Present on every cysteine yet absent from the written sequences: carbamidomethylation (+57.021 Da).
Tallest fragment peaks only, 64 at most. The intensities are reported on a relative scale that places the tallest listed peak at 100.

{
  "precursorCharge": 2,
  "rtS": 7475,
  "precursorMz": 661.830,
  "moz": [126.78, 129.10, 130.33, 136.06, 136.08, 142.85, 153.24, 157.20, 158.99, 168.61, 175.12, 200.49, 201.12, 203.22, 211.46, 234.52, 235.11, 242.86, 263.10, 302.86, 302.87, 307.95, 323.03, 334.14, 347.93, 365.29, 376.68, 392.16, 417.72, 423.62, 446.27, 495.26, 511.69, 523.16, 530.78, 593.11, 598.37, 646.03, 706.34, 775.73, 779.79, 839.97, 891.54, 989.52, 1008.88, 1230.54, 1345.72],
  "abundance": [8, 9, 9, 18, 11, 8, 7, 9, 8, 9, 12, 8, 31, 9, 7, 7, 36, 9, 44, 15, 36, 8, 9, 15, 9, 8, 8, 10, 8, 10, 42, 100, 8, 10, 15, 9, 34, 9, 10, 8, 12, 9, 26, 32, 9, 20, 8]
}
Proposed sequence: DFAPLT(+79.97)PNIVR
Probability correct: 75%
Other contenders: none
Precursor neutral mass: 1321.645 Da
Annotation: y1 = 175.12 | y5 = 598.37 | y8 = 989.52 | y8++ = 495.26 | y9++ = 530.78 | b2 = 263.10 | b3 = 334.14 | y8-H3PO4 = 891.54 | y8-H3PO4++ = 446.27 | a2 = 235.11 | int(PLT(+79.97)) = 392.16

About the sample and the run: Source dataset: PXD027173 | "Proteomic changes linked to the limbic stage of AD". The origin of the sample is Homo sapiens. Recorded for this sample: material: brain tissue, entorhinal cortex; clinical group: Alzheimer's disease (Braak stage III-IV); extract: Fe(III)-IMAC phosphopeptide enrichment. Digestion protease: trypsin. Instrument used: Q Exactive HF. Fragmentation used: HCD.